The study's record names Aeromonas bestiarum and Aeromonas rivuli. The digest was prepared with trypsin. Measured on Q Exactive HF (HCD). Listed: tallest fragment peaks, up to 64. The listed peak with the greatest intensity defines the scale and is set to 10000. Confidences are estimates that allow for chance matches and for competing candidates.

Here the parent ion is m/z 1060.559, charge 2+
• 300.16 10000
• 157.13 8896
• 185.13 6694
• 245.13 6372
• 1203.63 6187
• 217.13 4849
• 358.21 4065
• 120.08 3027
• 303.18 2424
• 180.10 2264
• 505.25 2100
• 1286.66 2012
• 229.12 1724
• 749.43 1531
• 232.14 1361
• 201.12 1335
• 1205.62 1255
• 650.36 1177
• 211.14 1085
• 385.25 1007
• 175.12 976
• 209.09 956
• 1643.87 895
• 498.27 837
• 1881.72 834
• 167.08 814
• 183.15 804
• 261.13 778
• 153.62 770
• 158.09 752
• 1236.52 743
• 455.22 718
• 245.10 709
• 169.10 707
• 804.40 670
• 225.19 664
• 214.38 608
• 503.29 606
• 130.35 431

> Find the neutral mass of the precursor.
2119.103 Da. Working: subtract the proton mass 1.00728 from the m/z, then multiply by 2.

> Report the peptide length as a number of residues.
It has 19 residues.

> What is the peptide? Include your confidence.
AIDLPFLM[+15.9949]PIEDVFSIAGR
Posterior probability: 98%

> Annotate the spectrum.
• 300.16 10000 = b3
• 157.13 8896 = a2
• 185.13 6694 = b2
• 245.13 6372 = int. PF
• 1203.63 6187 = y11
• 217.13 4849 = int. PF-CO
• 358.21 4065 = int. LPF
• 120.08 3027 = Imm-F
• 303.18 2424 = y3
• 180.10 2264 = unassigned
• 505.25 2100 = int. PFLM[+15.9949]
• 1286.66 2012 = y12-CH4SO
• 229.12 1724 = int. ID
• 749.43 1531 = y7
• 232.14 1361 = y2
• 201.12 1335 = int. SI
• 1205.62 1255 = unassigned
• 650.36 1177 = y6
• 211.14 1085 = int. LP
• 385.25 1007 = unassigned
• 175.12 976 = y1
• 209.09 956 = unassigned
• 1643.87 895 = unassigned
• 498.27 837 = unassigned
• 1881.72 834 = unassigned
• 167.08 814 = unassigned
• 183.15 804 = int. LP-CO
• 261.13 778 = int. LM[+15.9949]
• 153.62 770 = unassigned
• 158.09 752 = y1-NH3
• 1236.52 743 = unassigned
• 455.22 718 = int. PIED
• 245.10 709 = unassigned
• 169.10 707 = unassigned
• 804.40 670 = unassigned
• 225.19 664 = unassigned
• 214.38 608 = unassigned
• 503.29 606 = y5
• 130.35 431 = unassigned

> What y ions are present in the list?
y1, y2, y3, y5, y6, y7 and y11.

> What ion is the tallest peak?
The ion b3 accounts for m/z 300.16: the first 3 residues (AID), charge 1+.

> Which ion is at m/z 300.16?
m/z 300.16 is due to b3, that is, the first 3 residues (AID), charge 1+.

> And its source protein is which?
Elongation factor Tu (tuf-2, A0A6S5BY01, Aeromonas veronii), residues 206 to 224; it is shared, with other genes numbering 4.